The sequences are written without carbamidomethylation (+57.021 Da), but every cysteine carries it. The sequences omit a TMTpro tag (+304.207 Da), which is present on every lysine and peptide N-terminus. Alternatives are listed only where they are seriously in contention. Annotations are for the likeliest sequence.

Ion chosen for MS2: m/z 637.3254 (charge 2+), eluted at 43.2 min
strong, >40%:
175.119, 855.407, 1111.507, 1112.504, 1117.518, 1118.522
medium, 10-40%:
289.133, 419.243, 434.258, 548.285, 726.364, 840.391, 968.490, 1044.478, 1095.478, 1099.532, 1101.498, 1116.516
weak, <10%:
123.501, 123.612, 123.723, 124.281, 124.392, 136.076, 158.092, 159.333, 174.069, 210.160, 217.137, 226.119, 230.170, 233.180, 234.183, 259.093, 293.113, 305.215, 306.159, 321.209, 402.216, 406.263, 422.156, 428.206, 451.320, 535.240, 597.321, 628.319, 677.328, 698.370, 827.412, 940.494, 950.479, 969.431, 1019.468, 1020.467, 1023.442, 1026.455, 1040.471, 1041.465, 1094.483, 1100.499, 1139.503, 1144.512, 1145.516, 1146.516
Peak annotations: 175.119 y(1) +R; 306.159 y(2) +M; 419.243 y(3) +I; 548.285 y(4) +E; 677.328 y(5) +E; 840.391 y(6) +Y; 434.258 b(1) +E; 597.321 b(2) +Y; 726.364 b(3) +E; 855.407 b(4) +E; 968.490 b(5) +I; 1099.532 b(6) +M; 158.092 y(1)-NH3; 289.133 y(2)-NH3; 402.216 y(3)-NH3; 950.479 b(5)-H2O; 406.263 a(1); 698.370 a(3); 827.412 a(4); 940.494 a(5); 628.319 p-H2O²⁺; 422.156 internal YEE; 535.240 internal YEEI; 136.076 Imm-Y; 305.215 intact tag
Ranked matches:
1. EYEEIMR - firm
PTMs: only the fixed ones
Calculated mass: 1272.6345 Da
Share of listed intensity explained: 38%
Backbone bonds with an ion: 6 of 6
Taxon: Mus musculus

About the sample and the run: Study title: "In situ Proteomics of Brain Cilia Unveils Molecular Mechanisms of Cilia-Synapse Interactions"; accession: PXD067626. Sample source (organism): Mus musculus. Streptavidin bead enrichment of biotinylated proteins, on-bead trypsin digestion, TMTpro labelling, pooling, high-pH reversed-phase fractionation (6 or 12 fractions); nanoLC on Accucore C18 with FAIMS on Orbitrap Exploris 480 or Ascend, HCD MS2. Digest: trypsin. Fragmentation: HCD.